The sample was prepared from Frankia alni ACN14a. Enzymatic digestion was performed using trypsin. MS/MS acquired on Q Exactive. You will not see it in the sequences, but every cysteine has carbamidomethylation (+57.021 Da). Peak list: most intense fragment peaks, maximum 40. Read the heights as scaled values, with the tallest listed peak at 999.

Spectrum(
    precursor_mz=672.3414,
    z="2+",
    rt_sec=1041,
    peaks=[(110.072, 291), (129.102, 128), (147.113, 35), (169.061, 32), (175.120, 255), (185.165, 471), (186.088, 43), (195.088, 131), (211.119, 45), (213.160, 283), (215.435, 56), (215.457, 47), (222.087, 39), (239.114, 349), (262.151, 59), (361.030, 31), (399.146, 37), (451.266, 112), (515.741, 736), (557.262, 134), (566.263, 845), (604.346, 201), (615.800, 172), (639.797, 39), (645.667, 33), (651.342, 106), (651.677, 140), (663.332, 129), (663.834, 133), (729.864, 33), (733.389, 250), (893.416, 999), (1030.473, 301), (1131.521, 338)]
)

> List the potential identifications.
LVTHCETQLSR
Estimated confidence: high

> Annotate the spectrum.
175.120: y_1; 262.151: y_2; 604.346: y_5; 733.389: y_6; 893.416: y_7; 1030.473: y_8; 515.741: y_8++; 1131.521: y_9; 566.263: y_9++; 615.800: y_10++; 213.160: b_2; 451.266: b_4; 557.262: y_9-H2O++; 185.165: a_2; 663.332: precursor-H2O++; 663.834: precursor-NH3++; 211.119: TH-CO internal; 239.114: TH internal; 399.146: THC internal; 110.072: immonium H

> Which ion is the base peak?
At m/z 893.416: y_7, corresponding to the last 7 residues (CETQLSR), charge 1+.

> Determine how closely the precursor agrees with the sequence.
The deviation from the calculated m/z of 672.3404 is +1.4 ppm.

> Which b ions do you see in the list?
b2 and b4.

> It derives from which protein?
Phosphoketolase (FRAAL3470, Q0RK45), residues 781 to 791.